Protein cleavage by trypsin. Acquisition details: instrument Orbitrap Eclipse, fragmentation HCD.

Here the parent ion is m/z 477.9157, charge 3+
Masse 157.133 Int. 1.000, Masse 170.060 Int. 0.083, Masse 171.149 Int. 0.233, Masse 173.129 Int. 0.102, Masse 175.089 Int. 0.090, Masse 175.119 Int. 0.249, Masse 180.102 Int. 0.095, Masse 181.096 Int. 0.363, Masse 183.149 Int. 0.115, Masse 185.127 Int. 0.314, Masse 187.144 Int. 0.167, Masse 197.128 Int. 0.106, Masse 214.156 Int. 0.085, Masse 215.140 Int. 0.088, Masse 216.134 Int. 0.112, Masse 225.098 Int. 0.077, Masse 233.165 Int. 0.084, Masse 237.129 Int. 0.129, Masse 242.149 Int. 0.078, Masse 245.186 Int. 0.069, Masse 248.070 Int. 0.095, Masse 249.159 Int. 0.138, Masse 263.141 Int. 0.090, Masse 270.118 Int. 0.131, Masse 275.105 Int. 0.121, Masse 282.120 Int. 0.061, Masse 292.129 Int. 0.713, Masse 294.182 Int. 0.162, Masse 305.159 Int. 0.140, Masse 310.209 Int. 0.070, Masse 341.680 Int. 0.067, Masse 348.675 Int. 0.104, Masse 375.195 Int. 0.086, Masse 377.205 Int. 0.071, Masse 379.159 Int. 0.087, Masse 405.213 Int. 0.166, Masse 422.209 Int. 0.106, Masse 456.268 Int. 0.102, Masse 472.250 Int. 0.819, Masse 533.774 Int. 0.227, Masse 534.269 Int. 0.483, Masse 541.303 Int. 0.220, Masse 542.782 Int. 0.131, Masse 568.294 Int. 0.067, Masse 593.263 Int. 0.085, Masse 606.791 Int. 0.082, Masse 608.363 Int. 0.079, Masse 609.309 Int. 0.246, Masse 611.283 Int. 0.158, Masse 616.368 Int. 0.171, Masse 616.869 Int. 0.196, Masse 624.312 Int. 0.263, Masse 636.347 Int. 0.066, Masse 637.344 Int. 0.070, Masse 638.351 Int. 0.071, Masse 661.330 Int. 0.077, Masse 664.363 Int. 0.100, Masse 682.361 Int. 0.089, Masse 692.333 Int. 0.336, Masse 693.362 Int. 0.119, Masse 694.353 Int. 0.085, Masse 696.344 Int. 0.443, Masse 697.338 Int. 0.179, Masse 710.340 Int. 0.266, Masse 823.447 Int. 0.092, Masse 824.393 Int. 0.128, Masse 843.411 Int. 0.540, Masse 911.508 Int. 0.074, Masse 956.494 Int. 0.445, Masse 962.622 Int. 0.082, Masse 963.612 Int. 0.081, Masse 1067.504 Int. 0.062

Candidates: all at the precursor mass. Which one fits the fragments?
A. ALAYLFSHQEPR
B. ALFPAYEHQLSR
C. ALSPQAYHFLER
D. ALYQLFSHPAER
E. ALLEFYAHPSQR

The peptide is ALYQLFSHPAER (D). For the b and y ions, the match counts are 3 for A, 3 for B, 3 for C, 13 for D and 3 for E.

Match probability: 99%
Annotation:
* 157.133 = a2
* 175.119 = y1
* 185.127 = b2
* 214.156 = internal QL-CO
* 225.098 = internal SH
* 242.149 = internal QL
* 292.129 = internal YQ
* 305.159 = y5 2+
* 348.675 = y6 2+
* 375.195 = y3
* 405.213 = internal LYQ
* 422.209 = y7 2+
* 472.250 = y4
* 533.774 = y9-H2O 2+
* 534.269 = y9-NH3 2+
* 542.782 = y9 2+
* 609.309 = y5
* 624.312 = y10 2+
* 696.344 = y6
* 843.411 = y7
* 956.494 = y8